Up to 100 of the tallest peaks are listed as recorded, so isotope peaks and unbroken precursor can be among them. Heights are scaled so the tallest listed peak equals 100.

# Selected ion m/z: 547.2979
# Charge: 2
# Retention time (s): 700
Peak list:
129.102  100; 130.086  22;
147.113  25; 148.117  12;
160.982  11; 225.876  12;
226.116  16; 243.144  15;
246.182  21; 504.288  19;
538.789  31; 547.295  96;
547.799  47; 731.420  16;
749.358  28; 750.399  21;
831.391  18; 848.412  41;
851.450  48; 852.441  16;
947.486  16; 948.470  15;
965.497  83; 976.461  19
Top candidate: KNTFEEVVK
Reliability: 99%
Modified residues: none
Molecular formula: C49H80N12O16
Calculated mass: 1092.5815 Da
Matched intensity: 86%
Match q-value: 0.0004
Protein: 4Fe-4S dicluster domain-containing protein (CPZ25_006590, A0A4P9C6H4)
Location: 543-551
Taxon: Eubacterium maltosivorans
Measured neutral mass: 1092.581 Da
Marked peaks: 129.102 [y1-H2O], 130.086 [y1-NH3], 147.113 [y1], 226.116 [b2-NH3], 243.144 [b2], 246.182 [y2], 538.789 [p-NH3++], 547.295 [p++], 547.799 [p++ M+1], 749.358 [b6], 750.399 [y6], 831.391 [b7-NH3], 848.412 [b7], 851.450 [y7], 947.486 [b8], 948.470 [y8-NH3], 965.497 [y8]

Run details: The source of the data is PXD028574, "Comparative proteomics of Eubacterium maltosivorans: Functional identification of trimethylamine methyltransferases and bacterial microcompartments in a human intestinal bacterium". The sample is from Eubacterium maltosivorans. Peptides were generated by digestion with trypsin. Mass spectrometer Orbitrap Exploris 480, fragmentation HCD.